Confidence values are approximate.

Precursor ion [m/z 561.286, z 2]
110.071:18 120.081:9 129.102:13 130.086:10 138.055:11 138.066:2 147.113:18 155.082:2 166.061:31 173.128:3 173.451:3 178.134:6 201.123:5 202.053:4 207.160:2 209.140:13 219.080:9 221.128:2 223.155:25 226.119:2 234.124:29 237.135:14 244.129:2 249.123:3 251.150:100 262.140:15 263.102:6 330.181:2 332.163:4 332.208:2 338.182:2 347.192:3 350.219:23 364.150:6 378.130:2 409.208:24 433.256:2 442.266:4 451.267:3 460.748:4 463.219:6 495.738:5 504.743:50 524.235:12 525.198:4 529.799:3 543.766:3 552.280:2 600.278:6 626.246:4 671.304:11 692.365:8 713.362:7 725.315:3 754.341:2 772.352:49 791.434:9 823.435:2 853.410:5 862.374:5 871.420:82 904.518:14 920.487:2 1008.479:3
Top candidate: LHVTFDFDK
Estimated confidence: 99%
Theoretical neutral mass: 1120.5553 Da
Cleavages seen: 8 of 8
From protein: Outer membrane peptidoglycan-binding protein (SMUL_2633, A0AA86ANZ5)
Position in protein: 230-238
Measured neutral mass: 1120.557 Da
Residues the ladder does not order: none
Peak identities: 110.07 (Imm-H), 120.08 (Imm-F), 129.10 (y1-H2O), 130.09 (y1-NH3), 147.11 (y1), 173.13 (int VT-CO), 201.12 (int VT), 209.14 (int HV-CO), 221.13 (int TF-CO), 223.16 (a2), 237.14 (int HV), 244.13 (y2-H2O), 249.12 (int TF), 251.15 (b2), 262.14 (y2), 263.10 (int FD), 332.21 (b3-H2O), 338.18 (int HVT), 350.22 (b3), 364.15 (int TFD), 378.13 (int DFD), 409.21 (y3), 433.26 (b4-H2O), 451.27 (b4), 463.22 (int VTFD), 495.74 (y8-H2O 2+), 504.74 (y8 2+), 524.24 (y4), 525.20 (int FDFD), 552.28 (prec-H2O 2+), 671.30 (y5), 713.36 (b6), 754.34 (y6-H2O), 772.35 (y6), 853.41 (y7-H2O), 871.42 (y7), 1008.48 (y8)

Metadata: The study covers Sulfurospirillum multivorans and Sulfurospirillum cavolei NBRC 109482. Proteomics of Sulfurospirillum multivorans and Sulfurospirillum cavolei to study fermentative hydrogen production. Cells were grown on pyruvate alone (fermentation) or pyruvate with fumarate as electron acceptor (respiration), and their proteomes were compared to identify the hydrogenase and enzymes involved in fermentation. Cells lysed by bead mill; crude extract run briefly into SDS gel, band excised, reduced, alkylated, trypsin digested, ZipTip desalted; nano-LC C18 90 min gradient, Orbitrap Fusion DDA with HCD. Sample conditions: material: cells; extract: crude extract, short SDS gel cleanup. Cleaved with trypsin. Tandem mass spectra were obtained on Orbitrap Fusion by means of HCD fragmentation.